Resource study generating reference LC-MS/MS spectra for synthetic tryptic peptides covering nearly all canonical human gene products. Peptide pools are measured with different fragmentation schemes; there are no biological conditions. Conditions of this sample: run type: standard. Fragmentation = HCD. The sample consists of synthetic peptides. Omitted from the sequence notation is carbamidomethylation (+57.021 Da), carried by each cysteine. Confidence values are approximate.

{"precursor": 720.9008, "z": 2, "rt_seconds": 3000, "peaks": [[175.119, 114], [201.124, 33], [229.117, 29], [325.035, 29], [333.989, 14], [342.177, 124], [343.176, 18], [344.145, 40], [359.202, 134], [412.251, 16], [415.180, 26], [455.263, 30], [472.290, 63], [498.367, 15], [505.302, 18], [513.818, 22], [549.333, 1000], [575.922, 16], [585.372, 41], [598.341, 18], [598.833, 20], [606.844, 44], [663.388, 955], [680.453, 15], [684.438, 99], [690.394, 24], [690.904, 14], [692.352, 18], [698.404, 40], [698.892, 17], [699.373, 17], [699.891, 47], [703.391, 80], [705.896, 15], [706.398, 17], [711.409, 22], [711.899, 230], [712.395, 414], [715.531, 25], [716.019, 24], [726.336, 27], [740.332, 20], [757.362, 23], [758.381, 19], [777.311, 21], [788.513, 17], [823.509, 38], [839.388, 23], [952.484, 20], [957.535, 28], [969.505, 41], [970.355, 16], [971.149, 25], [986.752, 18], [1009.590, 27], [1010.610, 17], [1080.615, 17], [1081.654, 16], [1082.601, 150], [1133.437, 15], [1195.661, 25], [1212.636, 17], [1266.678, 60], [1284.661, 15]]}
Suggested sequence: DLDAWRVLLPSR
Certainty: 0.99
Modified residues: none; Calculated mass: 1439.7885 Da; Intensity explained: 83%; Bonds covered: 9 of 11; Measured neutral mass: 1439.787 Da; Residues whose order the peaks leave open: W5-R6, P10-S11
Fragment matches: 175.12 y1 | 201.12 a2 | 229.12 b2 | 342.18 y3-NH3 | 344.15 b3 | 359.20 y3 | 415.18 b4 | 455.26 y4-NH3 | 472.29 y4 | 505.30 y8-NH3^2 | 513.82 y8^2 | 549.33 y9^2 | 585.37 y5 | 598.34 y10-NH3^2 | 606.84 y10^2 | 663.39 y11^2 | 684.44 y6 | 711.90 parent-H2O^2 | 712.40 parent-NH3^2 | 740.33 b6-NH3 | 757.36 b6 | 823.51 y7-NH3 | 952.48 b8-NH3 | 969.51 b8 | 1009.59 y8-NH3 | 1080.62 y9-NH3 | 1082.60 b9 | 1195.66 y10-NH3 | 1266.68 b11